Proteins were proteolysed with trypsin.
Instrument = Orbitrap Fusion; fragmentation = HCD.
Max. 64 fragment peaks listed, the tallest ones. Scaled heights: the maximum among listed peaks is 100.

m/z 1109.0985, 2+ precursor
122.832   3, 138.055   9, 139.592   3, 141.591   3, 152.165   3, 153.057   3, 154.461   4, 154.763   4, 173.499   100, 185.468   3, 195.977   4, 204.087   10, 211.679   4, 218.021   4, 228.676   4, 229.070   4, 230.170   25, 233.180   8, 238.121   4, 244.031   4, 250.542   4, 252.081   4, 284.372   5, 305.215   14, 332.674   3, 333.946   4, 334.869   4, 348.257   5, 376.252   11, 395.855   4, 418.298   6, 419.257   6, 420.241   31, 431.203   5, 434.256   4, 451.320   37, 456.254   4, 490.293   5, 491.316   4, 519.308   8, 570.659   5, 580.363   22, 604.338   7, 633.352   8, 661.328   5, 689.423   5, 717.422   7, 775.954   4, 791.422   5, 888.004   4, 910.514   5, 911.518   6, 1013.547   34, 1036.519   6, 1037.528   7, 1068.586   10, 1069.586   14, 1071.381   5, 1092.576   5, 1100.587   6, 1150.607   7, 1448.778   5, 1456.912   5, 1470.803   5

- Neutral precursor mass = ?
  2216.182 Da [(m/z − 1.00728) × 2].

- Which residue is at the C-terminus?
  The residue is lysine (K).

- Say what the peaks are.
  451.320 = y1+ | 580.363 = y2+ | 910.514 = y6+ | 1068.586 = y8+ | 420.241 = b1+ | 519.308 = b2+ | 633.352 = b3+ | 791.422 = b5+ | 1036.519 = b8+ | 491.316 = a2+ | 1100.587 = precursor-NH3++ | 305.215 = cleaved tag | 911.518 = y6+ 13C | 1037.528 = b8+ 13C

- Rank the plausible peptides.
  (+304.21)-DVNGTTSGIGTGSSVEK(+304.21)
Estimated probability: 0.99

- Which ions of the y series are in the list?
  y1, y2, y6 and y8.

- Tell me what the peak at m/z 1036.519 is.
  m/z: 1036.519 | Ion: b8+ | Description: the first 8 residues (DVNGTTSG), charge 1+